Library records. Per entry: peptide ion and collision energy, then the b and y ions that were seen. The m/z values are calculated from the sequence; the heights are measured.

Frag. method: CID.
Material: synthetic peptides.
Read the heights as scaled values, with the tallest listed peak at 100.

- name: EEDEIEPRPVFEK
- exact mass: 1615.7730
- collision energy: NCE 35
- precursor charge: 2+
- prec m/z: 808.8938
- 259.09/2 = b2
- 276.16/2 = y2
- 374.12/2 = b3
- 423.22/7 = y3
- 436.75/5 = y7(2+)
- 501.27/2 = y8(2+)
- 503.16/7 = b4
- 557.82/7 = y9(2+)
- 597.79/2 = b10(2+)
- 616.25/5 = b5
- 619.34/10 = y5
- 622.34/29 = y10(2+)
- 671.32/1 = b11(2+)
- 679.85/30 = y11(2+)
- 735.84/3 = b12(2+)
- 744.37/18 = y12(2+)
- 745.29/16 = b6
- 775.45/3 = y6
- 872.50/100 = y7
- 998.44/9 = b8
- 1001.54/34 = y8
- 1114.63/12 = y9
- 1194.56/7 = b10
- 1243.67/3 = y10
- 1341.63/6 = b11
- 1358.70/3 = y11
- 1470.67/11 = b12

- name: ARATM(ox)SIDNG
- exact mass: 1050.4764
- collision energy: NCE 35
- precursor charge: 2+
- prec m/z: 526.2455
- 190.08/12 = y2
- 228.15/9 = b2
- 305.11/32 = y3
- 374.19/12 = b7(2+)
- 400.23/12 = b4
- 418.19/6 = y4
- 431.71/24 = b8(2+)
- 488.73/85 = b9(2+)
- 490.73/18 = y9(2+)
- 505.23/38 = y5
- 547.27/35 = b5
- 634.30/12 = b6
- 652.26/6 = y6
- 747.38/100 = b7
- 824.35/9 = y8
- 862.41/44 = b8

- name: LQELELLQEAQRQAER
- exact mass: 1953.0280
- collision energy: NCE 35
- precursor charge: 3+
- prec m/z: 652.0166
- 242.15/13 = b2
- 371.19/8 = b3
- 394.21/1 = y6(2+)
- 429.73/3 = y7(2+)
- 484.28/3 = b4
- 494.25/3 = y8(2+)
- 558.28/13 = y9(2+)
- 613.32/2 = b5
- 614.82/15 = y10(2+)
- 671.37/18 = y11(2+)
- 726.40/3 = b6
- 735.89/31 = y12(2+)
- 790.43/1 = b13(2+)
- 792.43/26 = y13(2+)
- 839.49/2 = b7
- 856.95/100 = y14(2+)
- 920.98/9 = y15(2+)
- 1115.56/14 = y9

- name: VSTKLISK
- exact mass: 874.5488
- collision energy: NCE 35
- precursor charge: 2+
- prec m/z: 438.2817
- 147.11/6 = y1
- 187.11/13 = b2
- 234.14/14 = y2
- 345.23/32 = y6(2+)
- 347.23/8 = y3
- 388.75/100 = y7(2+)
- 416.25/5 = b4
- 460.31/18 = y4
- 529.33/6 = b5
- 588.41/14 = y5
- 642.42/14 = b6
- 689.46/52 = y6
- 729.45/11 = b7
- 776.49/27 = y7

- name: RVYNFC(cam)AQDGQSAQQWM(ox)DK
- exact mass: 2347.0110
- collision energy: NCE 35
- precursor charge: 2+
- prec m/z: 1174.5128
- 409.18/2 = y3
- 419.24/2 = b3
- 533.28/3 = b4
- 595.25/6 = y4
- 680.35/5 = b5
- 723.31/3 = y5
- 749.33/2 = b13(2+)
- 813.36/1 = b14(2+)
- 834.84/3 = y14(2+)
- 840.38/5 = b6
- 851.37/3 = y6
- 877.39/3 = b15(2+)
- 911.42/7 = b7
- 922.41/5 = y7
- 970.43/3 = b16(2+)
- 1009.44/9 = y8
- 1039.48/16 = b8
- 1043.95/4 = b17(2+)
- 1101.46/10 = b18(2+)
- 1137.50/6 = y9
- 1154.50/100 = b9
- 1194.52/49 = y10
- 1211.53/2 = b10
- 1309.55/5 = y11
- 1339.58/19 = b11
- 1426.62/6 = b12
- 1437.61/1 = y12
- 1497.65/13 = b13
- 1508.64/2 = y13
- 1625.71/14 = b14
- 1668.67/2 = y14
- 1753.77/14 = b15
- 1815.74/2 = y15
- 1939.85/6 = b16

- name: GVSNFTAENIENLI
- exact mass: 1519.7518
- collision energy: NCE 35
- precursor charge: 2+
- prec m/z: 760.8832
- 488.27/33 = y4
- 505.24/22 = b5
- 601.36/44 = y5
- 606.29/11 = b6
- 677.33/22 = b7
- 715.40/100 = y6
- 806.37/11 = b8
- 844.44/22 = y7
- 915.48/22 = y8
- 920.41/11 = b9
- 1016.53/44 = y9
- 1033.49/33 = b10
- 1162.54/11 = b11
- 1163.59/22 = y10
- 1276.58/33 = b12
- 1277.64/22 = y11
- 1389.66/11 = b13

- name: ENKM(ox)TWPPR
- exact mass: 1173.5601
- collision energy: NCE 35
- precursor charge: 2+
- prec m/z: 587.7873
- 175.12/4 = y1
- 244.09/3 = b2
- 260.12/3 = b4(2+)
- 272.17/8 = y2
- 310.64/3 = b5(2+)
- 369.22/100 = y3
- 372.19/4 = b3
- 403.68/1 = b6(2+)
- 466.24/25 = y7(2+)
- 500.73/4 = b8(2+)
- 519.22/8 = b4
- 523.27/55 = y8(2+)
- 555.30/92 = y4
- 620.27/3 = b5
- 656.35/16 = y5
- 803.39/17 = y6
- 806.35/20 = b6
- 903.40/7 = b7
- 931.48/7 = y7
- 1000.46/4 = b8
- 1045.52/4 = y8

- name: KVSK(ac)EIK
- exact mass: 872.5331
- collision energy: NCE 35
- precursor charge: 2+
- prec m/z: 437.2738
- 147.11/60 = y1
- 228.17/22 = b2
- 243.16/9 = b4(2+)
- 260.20/31 = y2
- 280.18/2 = y4(2+)
- 307.68/4 = b5(2+)
- 315.20/5 = b3
- 323.69/5 = y5(2+)
- 364.22/7 = b6(2+)
- 373.23/8 = y6(2+)
- 389.24/4 = y3
- 485.31/5 = b4
- 559.34/8 = y4
- 614.35/34 = b5
- 646.38/51 = y5
- 727.43/100 = b6
- 745.45/21 = y6

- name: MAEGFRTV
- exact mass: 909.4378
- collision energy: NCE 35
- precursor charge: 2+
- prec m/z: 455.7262
- 203.08/41 = b2
- 219.13/5 = y2
- 332.13/26 = b3
- 346.66/1 = b6(2+)
- 354.69/7 = y6(2+)
- 375.24/14 = y3
- 389.15/8 = b4
- 390.21/6 = y7(2+)
- 397.19/16 = b7(2+)
- 522.30/14 = y4
- 536.22/5 = b5
- 579.32/68 = y5
- 692.32/6 = b6
- 708.37/100 = y6
- 779.40/28 = y7
- 793.37/5 = b7